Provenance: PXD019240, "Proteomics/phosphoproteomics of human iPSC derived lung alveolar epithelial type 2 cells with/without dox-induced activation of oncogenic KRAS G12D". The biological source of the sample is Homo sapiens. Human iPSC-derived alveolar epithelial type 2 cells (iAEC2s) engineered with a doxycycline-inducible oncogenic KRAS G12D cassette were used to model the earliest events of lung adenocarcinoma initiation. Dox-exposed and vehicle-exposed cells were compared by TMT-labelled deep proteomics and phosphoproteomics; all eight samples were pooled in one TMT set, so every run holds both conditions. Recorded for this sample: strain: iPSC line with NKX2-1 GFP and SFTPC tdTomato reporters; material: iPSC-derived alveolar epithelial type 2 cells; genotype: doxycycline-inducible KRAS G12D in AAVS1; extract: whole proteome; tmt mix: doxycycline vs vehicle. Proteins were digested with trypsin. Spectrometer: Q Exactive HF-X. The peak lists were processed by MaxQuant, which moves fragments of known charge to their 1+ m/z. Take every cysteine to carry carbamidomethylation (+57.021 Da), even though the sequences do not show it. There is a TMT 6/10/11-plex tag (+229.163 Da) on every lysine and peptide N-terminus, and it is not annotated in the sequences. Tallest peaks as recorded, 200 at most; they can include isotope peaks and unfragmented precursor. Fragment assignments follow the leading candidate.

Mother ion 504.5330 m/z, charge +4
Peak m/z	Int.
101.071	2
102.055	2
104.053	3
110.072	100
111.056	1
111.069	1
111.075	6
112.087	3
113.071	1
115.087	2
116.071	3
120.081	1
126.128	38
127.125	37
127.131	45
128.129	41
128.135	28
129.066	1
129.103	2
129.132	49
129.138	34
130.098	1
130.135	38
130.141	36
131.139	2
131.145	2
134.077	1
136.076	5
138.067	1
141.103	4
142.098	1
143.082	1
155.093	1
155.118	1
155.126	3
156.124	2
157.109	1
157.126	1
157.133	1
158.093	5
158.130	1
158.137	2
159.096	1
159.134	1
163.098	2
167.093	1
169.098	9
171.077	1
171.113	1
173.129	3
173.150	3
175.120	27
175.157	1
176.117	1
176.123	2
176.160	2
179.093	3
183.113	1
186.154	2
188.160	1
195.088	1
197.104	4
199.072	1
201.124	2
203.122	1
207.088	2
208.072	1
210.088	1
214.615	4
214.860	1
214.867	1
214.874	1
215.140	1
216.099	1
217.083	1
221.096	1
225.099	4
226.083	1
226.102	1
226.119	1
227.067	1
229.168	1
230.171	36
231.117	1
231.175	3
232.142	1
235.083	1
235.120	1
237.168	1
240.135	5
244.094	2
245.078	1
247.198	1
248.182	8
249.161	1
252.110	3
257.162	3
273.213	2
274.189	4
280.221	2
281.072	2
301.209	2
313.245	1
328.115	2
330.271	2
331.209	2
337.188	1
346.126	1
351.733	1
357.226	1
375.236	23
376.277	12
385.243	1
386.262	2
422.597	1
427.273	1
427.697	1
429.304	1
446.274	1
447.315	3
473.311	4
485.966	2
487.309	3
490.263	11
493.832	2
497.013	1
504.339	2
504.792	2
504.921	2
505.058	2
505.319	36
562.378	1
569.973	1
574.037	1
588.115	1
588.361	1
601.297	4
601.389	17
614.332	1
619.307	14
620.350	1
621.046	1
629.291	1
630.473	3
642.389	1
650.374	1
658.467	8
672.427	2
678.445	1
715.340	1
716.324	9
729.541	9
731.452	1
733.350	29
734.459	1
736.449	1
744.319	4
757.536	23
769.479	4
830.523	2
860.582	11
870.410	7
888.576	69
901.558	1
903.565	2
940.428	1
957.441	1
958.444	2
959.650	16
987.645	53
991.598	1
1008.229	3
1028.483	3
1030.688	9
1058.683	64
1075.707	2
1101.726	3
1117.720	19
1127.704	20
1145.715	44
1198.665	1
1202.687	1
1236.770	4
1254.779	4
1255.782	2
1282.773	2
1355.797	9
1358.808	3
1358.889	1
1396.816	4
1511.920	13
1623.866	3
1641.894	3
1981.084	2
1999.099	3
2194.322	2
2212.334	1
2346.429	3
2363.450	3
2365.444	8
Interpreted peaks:
175.12 → y1 +R
274.19 → y2 +V
375.24 → y3 +T
490.26 → y4 +D
619.31 → y5 +E
733.35 → y6 +N
870.41 → y7 +H
957.44 → y8 +S
1028.48 → y9 +A
301.21 → b1 +A
658.47 → b2 +K
757.54 → b3 +V
888.58 → b4 +M
987.65 → b5 +V
1058.68 → b6 +A
1145.72 → b7 +S
1282.77 → b8 +H
1396.82 → b9 +N
157.11 → y1-H2O
158.09 → y1-NH3
257.16 → y2-NH3
357.23 → y3-H2O
601.30 → y5-H2O
715.34 → y6-H2O
716.32 → y6-NH3
1127.70 → b7-H2O
1623.87 → b11-NH3
273.21 → a1
630.47 → a2
729.54 → a3
860.58 → a4
959.65 → a5
1030.69 → a6
1117.72 → a7
1254.78 → a8
171.11 → int(VA)
173.13 → int(TV-CO)
183.11 → int(TV-H2O)
197.10 → int(SH-CO)
199.07 → int(DT-H2O)
201.12 → int(TV)
203.12 → int(VM-CO)
207.09 → int(SH-H2O)
216.10 → int(NE-CO)
217.08 → int(DT)
225.10 → int(SH)
226.08 → int(NE-H2O)
227.07 → int(ED-H2O)
231.12 → int(VM)
244.09 → int(NE)
245.08 → int(ED)
252.11 → int(HN)
328.12 → int(EDT-H2O)
346.13 → int(EDT)
102.06 → imm. E
104.05 → imm. M
110.07 → imm. H
112.09 → imm. R-NH3
230.17 → intact tag
126.13 → reporter ion
127.13 → reporter ion
127.13 → reporter ion
128.13 → reporter ion
128.14 → reporter ion
129.13 → reporter ion
129.14 → reporter ion
130.14 → reporter ion
130.14 → reporter ion
131.14 → reporter ion
131.15 → reporter ion
111.08 → imm. H isotope
159.10 → y1-NH3 isotope
176.12 → y1 isotope
226.10 → int(SH) isotope
231.18 → intact tag isotope
1255.78 → a8 isotope
Peptide matches:
- AKVMVASHNEDTVR - 0.99
Modifications: only the fixed ones
Cleavages seen: 13 of 13
Source protein: Proline dehydrogenase 1, mitochondrial (PRODH, O43272)
Residues: 491-504
Organism: Homo sapiens